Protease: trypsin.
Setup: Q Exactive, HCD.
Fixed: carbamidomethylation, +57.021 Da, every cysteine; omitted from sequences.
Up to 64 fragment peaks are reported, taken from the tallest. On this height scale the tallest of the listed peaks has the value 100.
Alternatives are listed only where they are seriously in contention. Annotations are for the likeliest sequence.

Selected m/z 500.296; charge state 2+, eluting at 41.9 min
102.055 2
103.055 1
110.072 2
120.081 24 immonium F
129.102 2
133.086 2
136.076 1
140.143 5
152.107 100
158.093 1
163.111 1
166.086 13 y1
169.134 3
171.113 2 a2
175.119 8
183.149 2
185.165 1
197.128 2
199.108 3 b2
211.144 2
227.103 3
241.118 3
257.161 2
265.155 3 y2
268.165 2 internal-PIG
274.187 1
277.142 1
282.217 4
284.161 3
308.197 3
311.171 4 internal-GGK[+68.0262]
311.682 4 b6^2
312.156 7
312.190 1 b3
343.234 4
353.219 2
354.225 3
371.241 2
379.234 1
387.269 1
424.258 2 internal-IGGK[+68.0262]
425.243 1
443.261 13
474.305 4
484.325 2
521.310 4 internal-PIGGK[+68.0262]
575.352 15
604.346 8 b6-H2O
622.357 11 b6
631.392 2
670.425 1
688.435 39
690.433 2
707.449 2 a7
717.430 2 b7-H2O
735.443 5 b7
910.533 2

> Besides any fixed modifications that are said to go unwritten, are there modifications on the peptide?
Yes, modified as follows: crotonylation on K6.

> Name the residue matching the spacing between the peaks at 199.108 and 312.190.
With a residue mass of 113.084, leucine or isoleucine (L/I) matches the gap of 113.082.

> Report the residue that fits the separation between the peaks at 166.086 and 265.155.
Gap of 99.069 observed, consistent with residue mass 99.068 for valine (V).

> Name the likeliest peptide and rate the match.
TPIGGK[+68.0262]IVF
Estimated probability: 0.90

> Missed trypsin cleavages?
There are none.

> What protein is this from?
Glucose-1-phosphatase (agp, P19926), residues 336 to 344.

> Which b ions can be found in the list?
b2, b3, b6 and b7.